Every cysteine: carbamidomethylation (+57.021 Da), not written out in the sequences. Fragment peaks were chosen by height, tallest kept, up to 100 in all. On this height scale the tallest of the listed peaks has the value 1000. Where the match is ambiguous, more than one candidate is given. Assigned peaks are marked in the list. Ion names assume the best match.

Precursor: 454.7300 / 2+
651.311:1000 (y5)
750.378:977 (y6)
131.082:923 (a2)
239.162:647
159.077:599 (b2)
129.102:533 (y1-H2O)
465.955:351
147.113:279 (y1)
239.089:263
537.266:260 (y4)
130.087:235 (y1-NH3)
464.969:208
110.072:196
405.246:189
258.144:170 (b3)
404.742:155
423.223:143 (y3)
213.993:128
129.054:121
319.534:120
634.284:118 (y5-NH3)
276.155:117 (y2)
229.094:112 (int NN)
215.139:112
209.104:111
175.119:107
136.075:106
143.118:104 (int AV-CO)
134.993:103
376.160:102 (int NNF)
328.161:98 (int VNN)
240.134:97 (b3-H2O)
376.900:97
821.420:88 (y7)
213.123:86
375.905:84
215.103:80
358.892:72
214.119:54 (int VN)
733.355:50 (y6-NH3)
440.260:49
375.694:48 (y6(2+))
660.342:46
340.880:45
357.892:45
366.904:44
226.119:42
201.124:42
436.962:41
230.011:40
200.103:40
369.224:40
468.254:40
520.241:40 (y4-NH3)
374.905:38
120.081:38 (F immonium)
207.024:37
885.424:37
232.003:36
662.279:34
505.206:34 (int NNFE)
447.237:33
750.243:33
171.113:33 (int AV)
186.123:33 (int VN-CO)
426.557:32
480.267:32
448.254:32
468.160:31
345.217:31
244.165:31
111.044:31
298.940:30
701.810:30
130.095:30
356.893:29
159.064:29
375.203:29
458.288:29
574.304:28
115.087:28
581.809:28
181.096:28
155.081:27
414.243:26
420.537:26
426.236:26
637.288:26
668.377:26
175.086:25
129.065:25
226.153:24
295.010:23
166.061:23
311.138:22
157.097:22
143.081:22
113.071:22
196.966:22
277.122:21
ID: SAVNNFEK
Probability correct: 0.99
PTMs: none
Calculated mass: 907.4399 Da
Error: +6.0 ppm
Backbone bonds with an ion: 7 of 7
From protein: Outer dynein arm-docking complex subunit 4 (ODAD4, Q96NG3)
Residues: 455-462
Organism: Homo sapiens
Precursor neutral mass: 907.445 Da

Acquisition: The origin of the sample is Homo sapiens. Fragment ions were generated by HCD.